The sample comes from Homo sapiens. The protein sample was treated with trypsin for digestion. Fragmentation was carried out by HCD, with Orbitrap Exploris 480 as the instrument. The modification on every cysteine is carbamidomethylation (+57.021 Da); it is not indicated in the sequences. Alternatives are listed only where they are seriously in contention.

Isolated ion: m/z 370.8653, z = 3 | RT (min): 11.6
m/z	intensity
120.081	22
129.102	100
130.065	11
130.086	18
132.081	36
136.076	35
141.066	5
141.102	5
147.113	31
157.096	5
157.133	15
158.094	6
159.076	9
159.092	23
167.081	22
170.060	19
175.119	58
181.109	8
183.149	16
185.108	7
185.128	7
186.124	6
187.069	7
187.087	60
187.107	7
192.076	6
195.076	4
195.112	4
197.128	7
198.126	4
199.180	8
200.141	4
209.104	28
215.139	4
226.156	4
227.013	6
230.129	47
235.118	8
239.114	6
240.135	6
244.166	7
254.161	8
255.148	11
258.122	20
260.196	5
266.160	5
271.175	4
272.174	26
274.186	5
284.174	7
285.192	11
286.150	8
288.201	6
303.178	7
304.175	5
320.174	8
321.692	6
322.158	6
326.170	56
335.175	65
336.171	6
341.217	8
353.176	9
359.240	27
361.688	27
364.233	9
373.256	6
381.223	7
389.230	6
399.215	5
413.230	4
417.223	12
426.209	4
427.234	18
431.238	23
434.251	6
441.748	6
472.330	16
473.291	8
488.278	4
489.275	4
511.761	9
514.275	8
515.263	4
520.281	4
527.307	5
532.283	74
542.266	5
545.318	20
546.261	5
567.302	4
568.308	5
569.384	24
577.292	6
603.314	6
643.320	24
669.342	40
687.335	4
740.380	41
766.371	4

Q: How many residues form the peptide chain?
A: The peptide has 9 residues.

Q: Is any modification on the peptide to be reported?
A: Nope.

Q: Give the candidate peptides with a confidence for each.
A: AWIAHTQQR
ID confidence: 0.99
Not ruled out: none

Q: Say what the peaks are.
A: y1-NH3 158.094; immonium W 159.092; y1 175.119; a2 230.129; b2 258.122; y2-NH3 286.150; y2 303.178; y5-H2O^2 326.170; y5^2 335.175; y6-H2O^2 361.688; y7^2 427.234; y3 431.238; y8-NH3^2 511.761; y4-H2O 514.275; y4-NH3 515.263; y8^2 520.281; y4 532.283; y5 669.342; y6 740.380